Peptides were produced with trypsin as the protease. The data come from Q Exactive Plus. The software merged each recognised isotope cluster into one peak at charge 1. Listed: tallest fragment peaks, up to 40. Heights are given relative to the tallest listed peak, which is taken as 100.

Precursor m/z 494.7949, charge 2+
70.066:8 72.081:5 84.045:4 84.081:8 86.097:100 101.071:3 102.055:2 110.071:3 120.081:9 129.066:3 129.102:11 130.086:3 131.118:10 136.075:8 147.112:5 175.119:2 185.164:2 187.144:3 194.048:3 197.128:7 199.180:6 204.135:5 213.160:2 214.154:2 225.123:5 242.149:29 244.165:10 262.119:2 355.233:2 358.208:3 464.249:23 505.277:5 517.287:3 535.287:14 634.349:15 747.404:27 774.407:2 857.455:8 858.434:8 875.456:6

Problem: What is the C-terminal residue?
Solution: Lysine (K).

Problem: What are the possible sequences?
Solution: GALLVAPYGK
Est. probability: 0.99
Alternative assignments: none

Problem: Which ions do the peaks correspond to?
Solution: 70.07 [immonium P]; 72.08 [immonium V]; 84.08 [immonium K-17]; 86.10 [immonium L/I]; 101.07 [a2]; 129.07 [b2]; 129.10 [y1-18]; 130.09 [y1-17]; 136.08 [immonium Y]; 147.11 [y1]; 185.16 [int LV-28]; 204.14 [y2]; 213.16 [int LV]; 214.15 [a3]; 242.15 [b3]; 355.23 [b4]; 464.25 [y4]; 535.29 [y5]; 634.35 [y6]

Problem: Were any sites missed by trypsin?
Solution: None were missed.

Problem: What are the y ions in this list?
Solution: y1, y2, y4, y5 and y6.

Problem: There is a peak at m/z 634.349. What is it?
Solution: m/z 634.349: y6, the last 6 residues (VAPYGK), charge 1+.

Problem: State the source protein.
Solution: GlcNAc-PI de-N-acetylase (SAMN05444388_11021, A0A1M5SIW9), residues 790 to 799; it is shared, with other genes numbering 1.